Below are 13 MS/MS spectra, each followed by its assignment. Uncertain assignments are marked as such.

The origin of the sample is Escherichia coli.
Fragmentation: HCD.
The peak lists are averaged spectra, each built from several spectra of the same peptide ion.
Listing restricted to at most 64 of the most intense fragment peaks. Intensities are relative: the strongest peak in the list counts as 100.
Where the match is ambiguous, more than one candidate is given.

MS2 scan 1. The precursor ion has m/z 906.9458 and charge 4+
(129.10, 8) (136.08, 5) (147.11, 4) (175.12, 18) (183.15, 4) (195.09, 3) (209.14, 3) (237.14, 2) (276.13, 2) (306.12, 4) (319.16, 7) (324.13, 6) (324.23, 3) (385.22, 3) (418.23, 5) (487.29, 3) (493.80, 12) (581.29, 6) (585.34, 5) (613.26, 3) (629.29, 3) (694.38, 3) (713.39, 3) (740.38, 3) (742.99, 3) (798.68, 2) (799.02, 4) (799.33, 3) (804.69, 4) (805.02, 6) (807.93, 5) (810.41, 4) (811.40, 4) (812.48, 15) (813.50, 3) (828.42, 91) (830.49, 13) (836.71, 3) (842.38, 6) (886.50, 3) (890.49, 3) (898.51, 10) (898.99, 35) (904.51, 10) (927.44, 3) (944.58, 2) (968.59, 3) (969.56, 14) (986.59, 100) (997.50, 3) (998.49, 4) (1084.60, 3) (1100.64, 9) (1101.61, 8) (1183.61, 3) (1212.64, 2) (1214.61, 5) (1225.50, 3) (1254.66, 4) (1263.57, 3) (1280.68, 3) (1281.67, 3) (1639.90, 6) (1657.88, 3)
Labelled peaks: 129.10 (y1-H2O), 136.08 (immonium Y), 147.11 (y1), 306.12 (b3-H2O), 319.16 (y3), 324.13 (b3), 324.23 (PLI internal), 418.23 (y4), 487.29 (PLIY internal), 581.29 (y5), 613.26 (b11++), 694.38 (y6), 804.69 (b23+++), 805.02 (b23+++ isotope), 842.38 (b24+++), 886.50 (y8-H2O), 904.51 (y8), 1100.64 (y10), 1225.50 (b11)
Assignment: ADHGNAEQMRDPATGQAHTAHTNLPVPLIYVGDK, probability 90%
Calculated mass: 3623.7539 Da; Explained intensity: 18%; Taxon: Escherichia coli

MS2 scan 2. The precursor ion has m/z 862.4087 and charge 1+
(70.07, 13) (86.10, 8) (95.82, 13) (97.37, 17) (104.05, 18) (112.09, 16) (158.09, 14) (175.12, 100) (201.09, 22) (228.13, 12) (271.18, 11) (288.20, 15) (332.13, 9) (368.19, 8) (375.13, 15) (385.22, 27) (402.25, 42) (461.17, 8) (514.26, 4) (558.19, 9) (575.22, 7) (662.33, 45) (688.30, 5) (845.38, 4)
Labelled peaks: 86.10 (immonium L/I), 104.05 (immonium M), 112.09 (immonium R-NH3), 175.12 (y1), 201.09 (b2), 228.13 (NL internal), 288.20 (y2), 332.13 (b3), 375.13 (MEN internal), 402.25 (y3), 461.17 (b4), 514.26 (y4-NH3), 558.19 (b5-NH3), 575.22 (b5), 662.33 (y5), 688.30 (b6), 845.38 (p-NH3)
Assignment: AEMENLR, probability 99%
Calculated mass: 861.4015 Da; Explained intensity: 77%; Taxon: Escherichia coli

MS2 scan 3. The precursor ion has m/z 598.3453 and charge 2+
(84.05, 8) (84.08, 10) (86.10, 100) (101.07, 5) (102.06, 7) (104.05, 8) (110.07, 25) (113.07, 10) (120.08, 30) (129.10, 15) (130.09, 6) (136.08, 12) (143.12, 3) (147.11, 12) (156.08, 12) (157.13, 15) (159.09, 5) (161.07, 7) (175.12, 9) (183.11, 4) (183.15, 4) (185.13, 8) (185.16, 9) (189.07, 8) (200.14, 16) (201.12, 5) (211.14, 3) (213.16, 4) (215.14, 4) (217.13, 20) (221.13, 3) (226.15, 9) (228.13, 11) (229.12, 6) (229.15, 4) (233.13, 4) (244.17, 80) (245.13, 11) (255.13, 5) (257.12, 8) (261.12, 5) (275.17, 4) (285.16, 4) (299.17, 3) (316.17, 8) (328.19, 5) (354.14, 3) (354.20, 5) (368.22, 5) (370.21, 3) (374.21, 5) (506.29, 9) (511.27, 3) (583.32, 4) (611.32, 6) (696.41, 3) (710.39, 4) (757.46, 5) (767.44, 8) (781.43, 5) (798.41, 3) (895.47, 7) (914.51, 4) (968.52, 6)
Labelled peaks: 86.10 (immonium L/I), 110.07 (immonium H), 120.08 (immonium F), 156.08 (y1), 157.13 (a2), 185.13 (b2), 257.12 (y2), 299.17 (AIN internal), 316.17 (PFA internal), 370.21 (y3), 506.29 (y9++), 583.32 (y5), 696.41 (y6), 710.39 (b7-NH3), 767.44 (y7), 914.51 (y8)
Assignment: ALPFAINVLTH, probability 99%
Calculated mass: 1194.6761 Da; Explained intensity: 38%; Taxon: Escherichia coli

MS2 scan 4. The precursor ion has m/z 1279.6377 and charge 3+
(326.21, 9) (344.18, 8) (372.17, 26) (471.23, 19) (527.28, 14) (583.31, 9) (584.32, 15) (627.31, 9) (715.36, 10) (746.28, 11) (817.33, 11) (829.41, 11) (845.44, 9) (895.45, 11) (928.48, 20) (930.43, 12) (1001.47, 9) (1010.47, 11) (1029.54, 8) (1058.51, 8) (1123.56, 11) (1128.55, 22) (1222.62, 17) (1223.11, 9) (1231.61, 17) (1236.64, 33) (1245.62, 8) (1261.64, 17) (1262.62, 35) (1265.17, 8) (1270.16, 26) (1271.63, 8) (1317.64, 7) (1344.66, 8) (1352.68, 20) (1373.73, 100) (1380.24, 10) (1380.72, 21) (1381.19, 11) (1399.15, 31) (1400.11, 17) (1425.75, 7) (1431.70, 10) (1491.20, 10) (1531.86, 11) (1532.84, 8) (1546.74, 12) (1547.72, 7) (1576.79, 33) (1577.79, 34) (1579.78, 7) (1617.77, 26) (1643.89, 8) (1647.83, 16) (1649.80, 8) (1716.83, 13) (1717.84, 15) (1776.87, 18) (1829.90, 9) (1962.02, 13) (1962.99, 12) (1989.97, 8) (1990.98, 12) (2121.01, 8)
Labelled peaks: 344.18 (a3), 372.17 (b3), 471.23 (b4), 584.32 (b5), 715.36 (b6), 829.41 (b7), 928.48 (b8), 1128.55 (b10)
Assignment: AHYVLMNVEAPQEVIDELETTFRFNDAVIRSMV, probability 60%

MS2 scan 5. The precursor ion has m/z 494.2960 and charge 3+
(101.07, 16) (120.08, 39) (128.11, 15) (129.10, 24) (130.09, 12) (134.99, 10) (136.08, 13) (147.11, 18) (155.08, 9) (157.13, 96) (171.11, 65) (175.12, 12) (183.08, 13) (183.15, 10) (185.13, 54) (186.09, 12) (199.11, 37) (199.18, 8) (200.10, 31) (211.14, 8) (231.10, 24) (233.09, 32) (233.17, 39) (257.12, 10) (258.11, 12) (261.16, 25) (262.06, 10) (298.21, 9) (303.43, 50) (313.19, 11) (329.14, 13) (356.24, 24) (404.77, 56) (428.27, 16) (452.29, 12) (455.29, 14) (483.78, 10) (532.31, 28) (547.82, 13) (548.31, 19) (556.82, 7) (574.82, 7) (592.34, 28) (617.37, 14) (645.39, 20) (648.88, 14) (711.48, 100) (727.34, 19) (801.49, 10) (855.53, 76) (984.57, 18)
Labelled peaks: 101.07 (immonium Q), 129.10 (y1-H2O), 130.09 (y1-NH3), 147.11 (y1), 157.13 (a2), 185.13 (b2), 298.21 (b3), 313.19 (IAQ internal), 329.14 (AQE internal), 428.27 (y8++), 452.29 (PLLGA internal), 483.78 (y9-H2O++), 532.31 (y5), 547.82 (y10-H2O++), 548.31 (y10-NH3++), 556.82 (y10++), 592.34 (y11++), 645.39 (y6), 648.88 (y12++), 855.53 (y8), 984.57 (y9)
Assignment: ALIAQEPLLGAKEK, probability 99%
Calculated mass: 1479.8661 Da; Explained intensity: 41%; Taxon: Escherichia coli

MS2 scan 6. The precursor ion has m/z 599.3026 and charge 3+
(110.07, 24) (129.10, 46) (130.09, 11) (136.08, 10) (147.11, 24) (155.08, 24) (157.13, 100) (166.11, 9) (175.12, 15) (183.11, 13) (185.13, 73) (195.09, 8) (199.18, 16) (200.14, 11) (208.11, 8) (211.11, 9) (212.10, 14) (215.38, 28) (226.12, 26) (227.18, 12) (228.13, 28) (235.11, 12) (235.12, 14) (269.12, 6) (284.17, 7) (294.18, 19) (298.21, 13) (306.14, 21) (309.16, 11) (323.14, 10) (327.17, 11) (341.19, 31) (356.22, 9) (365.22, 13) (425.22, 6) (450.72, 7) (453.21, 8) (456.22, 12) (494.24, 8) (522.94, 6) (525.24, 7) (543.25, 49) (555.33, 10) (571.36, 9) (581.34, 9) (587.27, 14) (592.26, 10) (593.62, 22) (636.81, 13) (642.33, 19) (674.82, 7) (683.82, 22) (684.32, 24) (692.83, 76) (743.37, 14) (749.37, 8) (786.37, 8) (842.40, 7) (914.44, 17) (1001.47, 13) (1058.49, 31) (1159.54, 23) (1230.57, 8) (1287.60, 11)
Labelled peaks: 110.07 (immonium H), 129.10 (y1-H2O), 130.09 (y1-NH3), 147.11 (y1), 155.08 (PG internal), 157.13 (a2), 185.13 (b2), 195.09 (GH internal), 199.18 (II-CO internal), 200.14 (IN-CO internal), 212.10 (NP internal), 226.12 (PGA internal), 227.18 (II internal), 228.13 (IN internal), 269.12 (NPG internal), 284.17 (y2), 298.21 (b3), 327.17 (PGAT internal), 341.19 (y3), 456.22 (y4), 525.24 (y5-H2O), 543.25 (y5), 642.33 (y6), 683.82 (y15-H2O++), 684.32 (y15-H2O++ isotope), 692.83 (y15++), 743.37 (y7), 914.44 (y9), 1001.47 (y10), 1058.49 (y11), 1159.54 (y12), 1230.57 (y13), 1287.60 (y14)
Assignment: AIINPGATGSGNTVSDGHK, probability 99%
Calculated mass: 1794.8860 Da; Explained intensity: 70%

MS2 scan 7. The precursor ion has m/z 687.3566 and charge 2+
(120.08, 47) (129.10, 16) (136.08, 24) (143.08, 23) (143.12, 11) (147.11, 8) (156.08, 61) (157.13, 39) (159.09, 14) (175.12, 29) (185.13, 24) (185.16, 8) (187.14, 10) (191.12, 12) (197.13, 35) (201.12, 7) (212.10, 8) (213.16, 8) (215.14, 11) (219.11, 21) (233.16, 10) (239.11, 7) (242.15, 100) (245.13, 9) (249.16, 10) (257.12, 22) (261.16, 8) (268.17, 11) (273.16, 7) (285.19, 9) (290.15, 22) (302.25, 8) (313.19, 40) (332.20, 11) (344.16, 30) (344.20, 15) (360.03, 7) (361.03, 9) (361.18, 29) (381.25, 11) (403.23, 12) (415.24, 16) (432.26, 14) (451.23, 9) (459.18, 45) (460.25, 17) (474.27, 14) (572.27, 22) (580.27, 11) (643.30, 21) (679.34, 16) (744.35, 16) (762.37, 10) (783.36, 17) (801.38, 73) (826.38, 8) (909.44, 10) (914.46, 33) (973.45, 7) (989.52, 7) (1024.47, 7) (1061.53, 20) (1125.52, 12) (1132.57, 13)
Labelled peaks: 120.08 (immonium F), 143.08 (b2), 156.08 (y1), 157.13 (AI-CO internal), 185.13 (AI internal), 191.12 (AF-CO internal), 219.11 (AF internal), 233.16 (FL-CO internal), 239.11 (y2-H2O), 242.15 (b3), 257.12 (y2), 261.16 (FL internal), 285.19 (a4), 313.19 (b4), 332.20 (AFL internal), 344.16 (y3), 432.26 (a5), 459.18 (y4), 460.25 (b5), 572.27 (y5), 643.30 (y6), 744.35 (y7), 783.36 (y8-H2O), 801.38 (y8), 914.46 (y9), 1061.53 (y10), 1132.57 (y11)
Assignment: AAVAFLGTAIDSTH, probability 99%
Calculated mass: 1372.6987 Da; Explained intensity: 62%

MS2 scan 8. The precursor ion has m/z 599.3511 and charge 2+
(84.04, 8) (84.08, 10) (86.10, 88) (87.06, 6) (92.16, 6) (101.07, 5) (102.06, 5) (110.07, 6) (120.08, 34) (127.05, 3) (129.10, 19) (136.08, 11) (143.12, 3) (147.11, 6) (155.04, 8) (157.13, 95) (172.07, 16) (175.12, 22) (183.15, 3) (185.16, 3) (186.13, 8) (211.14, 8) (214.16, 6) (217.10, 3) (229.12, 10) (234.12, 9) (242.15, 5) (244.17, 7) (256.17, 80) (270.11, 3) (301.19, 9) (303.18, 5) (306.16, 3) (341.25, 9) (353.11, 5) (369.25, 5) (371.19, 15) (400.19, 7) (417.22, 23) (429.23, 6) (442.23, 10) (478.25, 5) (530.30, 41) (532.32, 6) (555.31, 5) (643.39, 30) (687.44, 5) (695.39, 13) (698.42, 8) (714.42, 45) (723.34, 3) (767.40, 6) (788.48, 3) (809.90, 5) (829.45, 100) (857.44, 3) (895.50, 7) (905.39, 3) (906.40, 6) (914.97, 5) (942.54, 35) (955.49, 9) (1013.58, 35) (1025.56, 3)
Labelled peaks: 84.04 (immonium Q-NH3), 86.10 (immonium L/I), 87.06 (immonium N), 101.07 (immonium Q), 157.13 (a2), 175.12 (y1), 229.12 (ID internal), 256.17 (b3), 303.18 (y2), 341.25 (a4), 369.25 (b4), 371.19 (AIDA internal), 400.19 (y3-NH3), 417.22 (y3), 530.30 (y4), 555.31 (b6), 643.39 (y5), 714.42 (y6), 829.45 (y7), 942.54 (y8), 1013.58 (y9)
Assignment: ALAIDAIINQR, probability 99%
Calculated mass: 1196.6877 Da; Explained intensity: 69%; Taxon: Escherichia coli

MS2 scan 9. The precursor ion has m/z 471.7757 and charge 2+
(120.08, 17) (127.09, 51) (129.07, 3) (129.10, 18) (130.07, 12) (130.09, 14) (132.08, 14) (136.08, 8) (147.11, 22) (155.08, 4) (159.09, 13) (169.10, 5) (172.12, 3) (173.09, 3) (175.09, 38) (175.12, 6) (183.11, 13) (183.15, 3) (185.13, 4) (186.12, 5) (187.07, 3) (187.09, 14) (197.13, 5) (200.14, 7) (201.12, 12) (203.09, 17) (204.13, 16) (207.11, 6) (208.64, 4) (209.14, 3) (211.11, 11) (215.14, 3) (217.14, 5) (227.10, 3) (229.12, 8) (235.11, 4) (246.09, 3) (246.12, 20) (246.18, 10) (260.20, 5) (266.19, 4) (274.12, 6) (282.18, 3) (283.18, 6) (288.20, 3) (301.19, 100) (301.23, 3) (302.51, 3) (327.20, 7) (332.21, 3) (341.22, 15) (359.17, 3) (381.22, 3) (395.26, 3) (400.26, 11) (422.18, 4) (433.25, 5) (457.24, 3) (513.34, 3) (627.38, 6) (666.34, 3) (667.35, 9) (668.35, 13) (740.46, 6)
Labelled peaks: 129.10 (y1-H2O), 130.09 (y1-NH3), 147.11 (y1), 175.09 (a2), 186.12 (y2-H2O), 203.09 (b2), 204.13 (y2), 283.18 (y3-H2O), 301.19 (y3), 327.20 (NLV internal), 341.22 (LNL internal), 359.17 (MLN internal), 400.26 (y4), 513.34 (y5), 627.38 (y6), 740.46 (y7)
Assignment: AMLNLVPGK, probability 99%
Calculated mass: 941.5368 Da; Explained intensity: 45%; Taxon: Escherichia coli

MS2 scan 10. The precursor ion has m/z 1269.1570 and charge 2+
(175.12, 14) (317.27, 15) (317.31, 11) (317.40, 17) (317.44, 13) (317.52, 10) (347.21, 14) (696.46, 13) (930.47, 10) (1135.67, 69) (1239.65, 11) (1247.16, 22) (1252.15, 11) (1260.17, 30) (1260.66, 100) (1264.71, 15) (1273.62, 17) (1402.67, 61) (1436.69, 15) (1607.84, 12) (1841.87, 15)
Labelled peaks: 175.12 (y1), 347.21 (y3), 696.46 (b6), 930.47 (y9), 1135.67 (b10), 1260.17 (p-H2O++), 1260.66 (p-NH3++), 1264.71 (b11), 1273.62 (y12), 1402.67 (y13), 1841.87 (y17)
Assignment: ALKLNRPNIDESQQPATNAETAR, probability 90%
Calculated mass: 2536.2994 Da; Explained intensity: 72%

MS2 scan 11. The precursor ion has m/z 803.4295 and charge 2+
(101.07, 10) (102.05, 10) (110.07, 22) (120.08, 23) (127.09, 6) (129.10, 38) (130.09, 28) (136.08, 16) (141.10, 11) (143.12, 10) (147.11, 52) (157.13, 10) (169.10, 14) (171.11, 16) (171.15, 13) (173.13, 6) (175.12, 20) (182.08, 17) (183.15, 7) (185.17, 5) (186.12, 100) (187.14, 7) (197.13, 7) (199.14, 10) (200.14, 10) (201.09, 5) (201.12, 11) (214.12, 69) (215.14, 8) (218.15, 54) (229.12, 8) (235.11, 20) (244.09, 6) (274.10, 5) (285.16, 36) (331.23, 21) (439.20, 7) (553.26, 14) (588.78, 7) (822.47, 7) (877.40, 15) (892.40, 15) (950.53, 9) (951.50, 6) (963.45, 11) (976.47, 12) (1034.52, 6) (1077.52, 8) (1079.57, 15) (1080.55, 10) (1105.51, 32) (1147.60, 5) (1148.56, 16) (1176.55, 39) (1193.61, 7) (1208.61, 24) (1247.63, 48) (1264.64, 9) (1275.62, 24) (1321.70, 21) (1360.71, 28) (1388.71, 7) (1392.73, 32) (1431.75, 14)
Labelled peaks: 129.10 (y1-H2O), 130.09 (y1-NH3), 147.11 (y1), 186.12 (a3), 214.12 (b3), 285.16 (b4), 331.23 (y3), 1208.61 (y12), 1247.63 (a14), 1275.62 (b14), 1321.70 (y13), 1392.73 (y14)
Assignment: AAAALSM[Oxidation]SVGATLDAIK, probability 85%
Calculated mass: 1604.8444 Da; Explained intensity: 43%; Taxon: Escherichia coli

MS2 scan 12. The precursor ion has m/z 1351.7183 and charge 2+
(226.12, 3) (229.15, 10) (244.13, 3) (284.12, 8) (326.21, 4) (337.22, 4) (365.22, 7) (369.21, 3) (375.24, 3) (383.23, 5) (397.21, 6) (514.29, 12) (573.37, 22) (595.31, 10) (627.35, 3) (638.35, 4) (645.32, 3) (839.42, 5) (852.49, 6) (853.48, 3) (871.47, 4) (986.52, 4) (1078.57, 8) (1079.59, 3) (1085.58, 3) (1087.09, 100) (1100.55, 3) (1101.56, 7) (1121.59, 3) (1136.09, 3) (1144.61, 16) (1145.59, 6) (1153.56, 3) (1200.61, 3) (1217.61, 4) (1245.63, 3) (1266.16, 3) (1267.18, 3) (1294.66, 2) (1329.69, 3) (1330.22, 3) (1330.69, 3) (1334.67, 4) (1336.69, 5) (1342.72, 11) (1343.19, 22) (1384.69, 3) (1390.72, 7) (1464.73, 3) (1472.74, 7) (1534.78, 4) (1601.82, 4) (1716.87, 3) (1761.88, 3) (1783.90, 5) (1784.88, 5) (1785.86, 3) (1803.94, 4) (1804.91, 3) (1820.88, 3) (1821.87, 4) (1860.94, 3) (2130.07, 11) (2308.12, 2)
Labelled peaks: 375.24 (y3), 573.37 (y5), 986.52 (y9), 1078.57 (y20-NH3++), 1085.58 (y10), 1087.09 (y20++), 1136.09 (y21-NH3++), 1144.61 (y21++), 1342.72 (p-H2O++), 1343.19 (p-NH3++), 1472.74 (b14-NH3), 1534.78 (y14), 1716.87 (b16), 1761.88 (y16), 1803.94 (b17), 1860.94 (y17), 2130.07 (b20)
Assignment: AIMVN[Deamidated]GRVVNIASYQVSPNDVVSIR, probability 90%
Calculated mass: 2701.4221 Da; Explained intensity: 52%; Taxon: Escherichia coli

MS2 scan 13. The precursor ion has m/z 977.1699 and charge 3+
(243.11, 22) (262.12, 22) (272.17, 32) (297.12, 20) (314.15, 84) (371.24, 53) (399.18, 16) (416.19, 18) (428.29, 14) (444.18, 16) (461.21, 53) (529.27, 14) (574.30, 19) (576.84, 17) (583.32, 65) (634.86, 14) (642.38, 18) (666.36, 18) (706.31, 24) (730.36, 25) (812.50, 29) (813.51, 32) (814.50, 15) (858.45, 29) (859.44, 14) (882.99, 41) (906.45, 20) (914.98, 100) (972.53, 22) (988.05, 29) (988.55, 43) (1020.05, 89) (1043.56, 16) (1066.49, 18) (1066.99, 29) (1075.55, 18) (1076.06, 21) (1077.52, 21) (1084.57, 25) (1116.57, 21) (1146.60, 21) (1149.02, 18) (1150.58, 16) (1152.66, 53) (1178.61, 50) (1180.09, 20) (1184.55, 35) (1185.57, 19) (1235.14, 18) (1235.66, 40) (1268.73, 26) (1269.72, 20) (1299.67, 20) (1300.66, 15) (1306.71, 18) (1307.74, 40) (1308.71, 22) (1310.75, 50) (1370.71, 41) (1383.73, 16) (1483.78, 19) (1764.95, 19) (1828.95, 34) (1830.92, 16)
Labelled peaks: 243.11 (NQ internal), 272.17 (y2), 297.12 (b3-NH3), 314.15 (b3), 371.24 (y3), 444.18 (b4-NH3), 461.21 (b4), 574.30 (b5), 583.32 (y5), 666.36 (y6-CH4SO), 730.36 (y6), 858.45 (y7), 859.44 (y7 isotope), 882.99 (y16-CH4SO++), 914.98 (y16++), 988.05 (y18-CH4SO++), 988.55 (y18-CH4SO++ isotope), 1020.05 (y18++), 1076.06 (y19-NH3++), 1084.57 (y19++), 1146.60 (y21-CH4SO++), 1178.61 (y21++), 1235.14 (y22++), 1235.66 (y11-CH4SO), 1306.71 (y12-CH4SO), 1370.71 (y12), 1483.78 (y13), 1764.95 (y16-CH4SO), 1828.95 (y16)
Assignment: ANQFLGMEPLPTFIANDVIKM[Oxidation]PDVPR, probability 99%
Calculated mass: 2928.4878 Da; Explained intensity: 57%; Taxon: Escherichia coli